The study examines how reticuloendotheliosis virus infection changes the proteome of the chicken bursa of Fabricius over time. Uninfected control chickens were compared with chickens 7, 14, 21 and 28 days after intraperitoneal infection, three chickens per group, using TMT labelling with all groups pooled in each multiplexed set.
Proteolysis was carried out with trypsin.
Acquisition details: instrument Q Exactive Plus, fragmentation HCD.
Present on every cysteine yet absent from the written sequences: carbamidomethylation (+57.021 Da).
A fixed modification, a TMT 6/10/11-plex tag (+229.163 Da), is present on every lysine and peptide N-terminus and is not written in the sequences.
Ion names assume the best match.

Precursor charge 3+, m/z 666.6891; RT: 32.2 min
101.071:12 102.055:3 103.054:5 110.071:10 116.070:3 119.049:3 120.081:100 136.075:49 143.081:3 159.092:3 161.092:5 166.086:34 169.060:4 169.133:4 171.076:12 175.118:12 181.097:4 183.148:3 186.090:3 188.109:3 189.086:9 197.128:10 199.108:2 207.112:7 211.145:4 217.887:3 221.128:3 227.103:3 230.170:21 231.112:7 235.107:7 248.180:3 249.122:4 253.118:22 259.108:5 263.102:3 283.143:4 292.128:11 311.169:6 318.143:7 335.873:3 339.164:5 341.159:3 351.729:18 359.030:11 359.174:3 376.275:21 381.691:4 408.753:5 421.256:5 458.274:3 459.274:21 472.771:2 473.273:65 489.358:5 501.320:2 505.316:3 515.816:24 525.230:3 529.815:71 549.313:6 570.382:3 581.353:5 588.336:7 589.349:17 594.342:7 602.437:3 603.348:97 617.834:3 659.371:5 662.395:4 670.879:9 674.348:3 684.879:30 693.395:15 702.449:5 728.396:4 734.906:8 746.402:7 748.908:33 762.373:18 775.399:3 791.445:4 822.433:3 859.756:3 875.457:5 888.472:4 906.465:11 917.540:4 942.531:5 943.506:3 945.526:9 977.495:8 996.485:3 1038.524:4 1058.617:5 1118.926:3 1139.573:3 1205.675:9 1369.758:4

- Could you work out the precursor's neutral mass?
  The value is 1997.045 Da, the product of (m/z − 1.00728) and 3.

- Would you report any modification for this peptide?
  No modifications to list.

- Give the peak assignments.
  - 175.118: y1
- 421.256: y3
- 762.373: y6
- 381.691: y6^2
- 875.457: y7
- 1038.524: y8
- 1139.573: y9
- 588.336: b3
- 659.371: b4
- 746.402: b5
- 617.834: y10-18^2
- 728.396: b5-18
- 942.531: b7-18
- 943.506: b7-17
- 101.071: imm(Q)
- 102.055: imm(E)
- 120.081: imm(F)
- 136.075: imm(Y)
- 230.170: tag ion

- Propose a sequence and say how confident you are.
  VMQASLTYLPEDFVR (very strong, 99%)

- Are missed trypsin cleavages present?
  There are none.

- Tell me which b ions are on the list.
  b3, b4 and b5.